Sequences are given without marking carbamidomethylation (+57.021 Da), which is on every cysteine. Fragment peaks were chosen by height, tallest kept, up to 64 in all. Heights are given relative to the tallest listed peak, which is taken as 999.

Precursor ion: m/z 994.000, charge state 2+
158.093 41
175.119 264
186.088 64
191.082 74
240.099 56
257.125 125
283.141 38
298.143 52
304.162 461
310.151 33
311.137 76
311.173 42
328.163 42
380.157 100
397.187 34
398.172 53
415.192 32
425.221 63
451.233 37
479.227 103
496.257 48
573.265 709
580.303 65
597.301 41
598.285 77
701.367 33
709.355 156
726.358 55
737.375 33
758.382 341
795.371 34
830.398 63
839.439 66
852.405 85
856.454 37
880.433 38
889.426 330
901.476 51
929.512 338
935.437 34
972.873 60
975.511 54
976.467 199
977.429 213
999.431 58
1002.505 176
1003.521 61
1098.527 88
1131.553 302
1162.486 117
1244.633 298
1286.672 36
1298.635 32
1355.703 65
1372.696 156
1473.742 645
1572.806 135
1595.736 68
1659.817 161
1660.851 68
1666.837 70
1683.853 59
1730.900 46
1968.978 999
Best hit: QGAASVTQLEIMGKPGDER (confidence 0.99)
Theoretical neutral mass: 1985.9840 Da; Intensity explained: 55%; Bond coverage: 15 of 18; Protein's organism: Streptomyces rimosus
Explained peaks:
a(2)	158.093
y(1)	175.119
b(2)	186.088
b(3)-NH3	240.099
b(3)	257.125
y(2)	304.162
b(4)-H2O	310.151
b(4)-NH3	311.137
b(4)	328.163
b(5)-H2O	397.187
b(5)-NH3	398.172
b(5)	415.192
b(6)-H2O	496.257
y(5)	573.265
b(7)-H2O	597.301
b(7)-NH3	598.285
y(6)	701.367
y(13) 2+	737.375
y(7)	758.382
b(9)	856.454
y(8)	889.426
y(9)	1002.505
y(10)	1131.553
y(11)	1244.633
y(12)	1372.696
y(13)	1473.742
y(14)	1572.806
b(17)	1683.853

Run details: Sample organism: Streptomyces rimosus subsp. rimosus. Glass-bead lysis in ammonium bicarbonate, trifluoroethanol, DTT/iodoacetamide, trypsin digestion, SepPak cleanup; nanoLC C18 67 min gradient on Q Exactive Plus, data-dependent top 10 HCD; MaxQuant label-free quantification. Recorded for this sample: material: cells. Enzymatic digestion was performed using trypsin. Fragment peaks have been charge-reduced to 1+ wherever their charge could be determined.